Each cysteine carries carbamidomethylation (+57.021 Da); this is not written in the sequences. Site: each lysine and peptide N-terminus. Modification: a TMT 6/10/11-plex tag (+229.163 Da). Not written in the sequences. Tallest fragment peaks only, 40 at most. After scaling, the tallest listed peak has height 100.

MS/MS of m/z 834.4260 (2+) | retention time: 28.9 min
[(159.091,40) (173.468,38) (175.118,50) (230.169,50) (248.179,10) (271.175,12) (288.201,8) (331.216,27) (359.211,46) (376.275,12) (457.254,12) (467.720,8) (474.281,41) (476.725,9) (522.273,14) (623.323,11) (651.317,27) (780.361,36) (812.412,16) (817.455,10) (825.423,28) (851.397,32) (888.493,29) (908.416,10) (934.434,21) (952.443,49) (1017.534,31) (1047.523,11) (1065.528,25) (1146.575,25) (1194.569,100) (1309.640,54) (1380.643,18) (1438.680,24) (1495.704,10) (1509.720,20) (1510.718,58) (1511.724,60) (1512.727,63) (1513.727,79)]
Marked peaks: 1194.569 (b8) | 1309.640 (y10) | 175.118 (y1) | 230.169 (tag ion) | 952.443 (b6) | 359.211 (b1) | 474.281 (y3) | 159.091 (imm. W) | 780.361 (b4) | 851.397 (b5) | 1017.534 (y8) | 888.493 (y7) | 825.423 (precursor-H2O^2+) | 651.317 (b3) | 331.216 (a1) | 1065.528 (b7) | 1146.575 (y9) | 934.434 (b6-H2O) | 1380.643 (b9) | 522.273 (b2) | 271.175 (y2-NH3) | 457.254 (y3-NH3) | 1047.523 (b7-H2O) | 623.323 (a3) | 817.455 (y6) | 288.201 (y2)
Proposed peptides:
* EYEEATLEWIR, probability 0.99
PTMs: only the fixed ones
Chemical formula: C73[13C]4H115N16[15N]O24
Calculated monoisotopic mass: 1666.8405 Da
Share of listed intensity explained: 66%
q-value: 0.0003
Source protein: Putative phosphatidylinositol transporter protein (CTHT_0017550, G0S2K5)
Protein positions: 390-400
Species: Chaetomium thermophilum

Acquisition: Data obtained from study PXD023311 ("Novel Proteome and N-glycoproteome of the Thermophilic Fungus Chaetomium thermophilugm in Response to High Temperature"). The analysed material came from Thermochaetoides thermophila. Conditions of this sample: strain: CGMCC 3.17990; material: mycelium; medium: CCM medium; time: 3 days growth; temperature: 30, 50 and 55 °C mixed in one TMT set; fraction: 4. The enzyme used for digestion was trypsin. Instrument used: Q Exactive Plus. Fragmentation used: HCD.